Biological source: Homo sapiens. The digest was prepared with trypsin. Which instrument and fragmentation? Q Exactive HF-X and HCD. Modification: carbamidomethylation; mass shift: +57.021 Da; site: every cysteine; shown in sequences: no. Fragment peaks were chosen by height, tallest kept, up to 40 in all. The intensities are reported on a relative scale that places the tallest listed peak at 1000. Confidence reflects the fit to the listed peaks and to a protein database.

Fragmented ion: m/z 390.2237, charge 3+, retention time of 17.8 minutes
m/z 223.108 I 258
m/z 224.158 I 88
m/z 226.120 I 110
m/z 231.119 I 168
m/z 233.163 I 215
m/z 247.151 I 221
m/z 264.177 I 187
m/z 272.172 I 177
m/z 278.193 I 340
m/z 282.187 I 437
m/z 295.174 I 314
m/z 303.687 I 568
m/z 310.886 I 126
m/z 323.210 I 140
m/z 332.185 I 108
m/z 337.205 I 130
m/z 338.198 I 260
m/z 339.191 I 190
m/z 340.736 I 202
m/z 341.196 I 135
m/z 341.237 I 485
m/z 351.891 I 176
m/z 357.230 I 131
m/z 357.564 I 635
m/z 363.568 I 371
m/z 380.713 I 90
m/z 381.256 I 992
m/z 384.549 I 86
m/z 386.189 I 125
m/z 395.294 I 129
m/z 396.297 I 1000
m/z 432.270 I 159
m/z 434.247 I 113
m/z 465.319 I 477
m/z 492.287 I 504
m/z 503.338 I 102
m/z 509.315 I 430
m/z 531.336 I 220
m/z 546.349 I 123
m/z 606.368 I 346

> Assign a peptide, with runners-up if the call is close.
- TR(+6)K(+4)S(ph)PQVTR(+6) [confident, 99%]

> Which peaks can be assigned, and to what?
226.12 int(PQ)
233.16 b4-H3PO4(2+)
247.15 b2-NH3
264.18 b2
282.19 y2
295.17 y5-NH3(2+)
303.69 y5(2+)
338.20 y6-H3PO4(2+)
357.56 precursor-H3PO4(3+)
381.26 y3
384.55 precursor-NH3(3+)
396.30 b3
465.32 b4-H3PO4
492.29 y4-NH3
509.32 y4
606.37 y5